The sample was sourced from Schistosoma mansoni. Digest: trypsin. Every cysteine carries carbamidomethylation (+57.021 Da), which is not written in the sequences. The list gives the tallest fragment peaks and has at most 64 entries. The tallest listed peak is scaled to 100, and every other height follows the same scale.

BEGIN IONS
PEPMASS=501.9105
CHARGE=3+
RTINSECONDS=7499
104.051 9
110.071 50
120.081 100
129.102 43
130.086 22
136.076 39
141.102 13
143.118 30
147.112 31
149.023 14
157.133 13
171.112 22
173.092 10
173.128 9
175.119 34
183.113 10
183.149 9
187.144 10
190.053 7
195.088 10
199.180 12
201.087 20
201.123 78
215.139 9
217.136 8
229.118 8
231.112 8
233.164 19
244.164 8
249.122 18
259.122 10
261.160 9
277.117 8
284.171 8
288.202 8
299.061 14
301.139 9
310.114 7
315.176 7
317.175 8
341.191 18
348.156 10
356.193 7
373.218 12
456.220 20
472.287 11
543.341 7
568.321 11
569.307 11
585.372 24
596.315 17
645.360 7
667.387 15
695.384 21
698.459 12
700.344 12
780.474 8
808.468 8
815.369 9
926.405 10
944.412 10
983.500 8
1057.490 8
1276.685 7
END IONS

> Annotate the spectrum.
Imm-F 120.081, Imm-H 110.071, y1-H2O 129.102, y1 147.112, a2 143.118, b2 171.112, y1-NH3 130.086, y4 456.220, y3 341.191, y6 700.344, y5 569.307, y8 944.412, y8-H2O 926.405, internal AEF 348.156, Imm-M 104.051, y7 815.369, y9 1057.490, y2 284.171, internal DGH 310.114

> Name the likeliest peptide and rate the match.
#1 VAEFLEDMIDGHK (99%)
Probable second peptide in the scan: RGDGPIVLILVPTR, 3+, precursor 502.64. Ions: y1 175.119, y3 373.218, y4 472.287, y5 585.372, b6 596.315, b7 695.384, b8 808.468